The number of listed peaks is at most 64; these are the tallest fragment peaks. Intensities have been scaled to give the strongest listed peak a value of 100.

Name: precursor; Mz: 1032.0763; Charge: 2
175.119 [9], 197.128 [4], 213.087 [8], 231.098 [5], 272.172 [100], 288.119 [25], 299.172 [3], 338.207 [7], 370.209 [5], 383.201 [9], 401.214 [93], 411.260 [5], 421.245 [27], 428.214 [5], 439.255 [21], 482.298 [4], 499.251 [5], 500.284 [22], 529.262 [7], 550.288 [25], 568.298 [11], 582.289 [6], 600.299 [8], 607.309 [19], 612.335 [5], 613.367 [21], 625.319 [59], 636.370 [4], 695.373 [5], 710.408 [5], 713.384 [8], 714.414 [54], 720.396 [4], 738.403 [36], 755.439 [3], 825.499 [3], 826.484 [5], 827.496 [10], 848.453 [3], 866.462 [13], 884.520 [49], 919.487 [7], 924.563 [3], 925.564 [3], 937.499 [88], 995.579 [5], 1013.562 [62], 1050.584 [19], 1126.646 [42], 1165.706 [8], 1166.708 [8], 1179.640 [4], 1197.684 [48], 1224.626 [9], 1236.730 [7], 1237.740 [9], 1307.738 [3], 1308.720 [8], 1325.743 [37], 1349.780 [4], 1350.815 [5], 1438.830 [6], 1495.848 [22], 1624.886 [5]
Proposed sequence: [Gln->pyro-Glu]-QLLTEGLQAIEGITLVEPR
Probability: 99%
Other contenders: none found
Error: +3.4 ppm
Measured neutral mass: 2062.138 Da
Stretches of unproven order: Q1-L3
Fragment assignments: y1 175.119, a2 197.128, int(TE-H2O) 213.087, int(TE) 231.098, y2 272.172, int(TEG) 288.119, int(GLQ) 299.172, b3 338.207, int(GLQA) 370.209, y3-H2O 383.201, y3 401.214, a4 411.260, b4-H2O 421.245, int(EGLQ) 428.214, b4 439.255, y4 500.284, b5-H2O 550.288, b5 568.298, b6-H2O 607.309, y5 613.367, b6 625.319, a7 710.408, y6 714.414, b7-H2O 720.396, b7 738.403, y7 827.496, b8-H2O 848.453, b8 866.462, y8 884.520, b9-H2O 919.487, b9 937.499, y9 1013.562, b10 1050.584, y10 1126.646, y11 1197.684, y12-H2O 1307.738, y12-NH3 1308.720, y12 1325.743, y13 1438.830, y14 1495.848, y15 1624.886

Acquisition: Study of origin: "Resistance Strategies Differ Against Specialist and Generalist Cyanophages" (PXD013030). The sample: organism: Synechococcus; treatment: cyanophage infection. Protease used: trypsin. Precursors were fragmented using HCD; instrument: Q Exactive.